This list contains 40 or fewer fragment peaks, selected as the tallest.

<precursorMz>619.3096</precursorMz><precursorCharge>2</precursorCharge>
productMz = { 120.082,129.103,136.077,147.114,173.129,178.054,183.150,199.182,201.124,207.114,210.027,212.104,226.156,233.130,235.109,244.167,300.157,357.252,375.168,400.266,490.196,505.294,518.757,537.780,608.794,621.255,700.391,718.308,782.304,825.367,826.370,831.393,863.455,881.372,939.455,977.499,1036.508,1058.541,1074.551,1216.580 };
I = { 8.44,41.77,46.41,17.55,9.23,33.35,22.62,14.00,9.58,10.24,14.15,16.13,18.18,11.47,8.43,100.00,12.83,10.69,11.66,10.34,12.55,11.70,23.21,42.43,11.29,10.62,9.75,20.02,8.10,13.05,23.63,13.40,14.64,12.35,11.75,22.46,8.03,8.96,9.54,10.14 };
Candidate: YPNYDEVIPK
Certainty: 0.99
Lower-ranked matches: none
Mods: none; Calculated mass: 1236.6027 Da; Share of listed intensity explained: 59%; Bond coverage: 8 of 9; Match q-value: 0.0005; Organism: Kuenenia stuttgartiensis; Neutral mass: 1236.605 Da
Fragment matches: 147.114 [y1] | 244.167 [y2] | 357.252 [y3] | 700.391 [y6] | 863.455 [y7] | 977.499 [y8] | 1074.551 [y9] | 537.780 [y9++] | 375.168 [b3] | 782.304 [b6] | 881.372 [b7] | 129.103 [y1-H2O] | 226.156 [y2-H2O] | 233.130 [a2] | 212.104 [int. PN] | 490.196 [int. PNYD] | 718.308 [int. PNYDEV] | 136.077 [imm(Y)]

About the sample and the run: Sample species: Candidatus Kuenenia stuttgartensis. Sample details: run type: fraction series; strain: CSTR1; material: cell extract; extract: size exclusion fraction F17 (0.5 mL); fraction: F17. The proteins underwent trypsin digestion. Spectra from Orbitrap Fusion, fragmentation method HCD.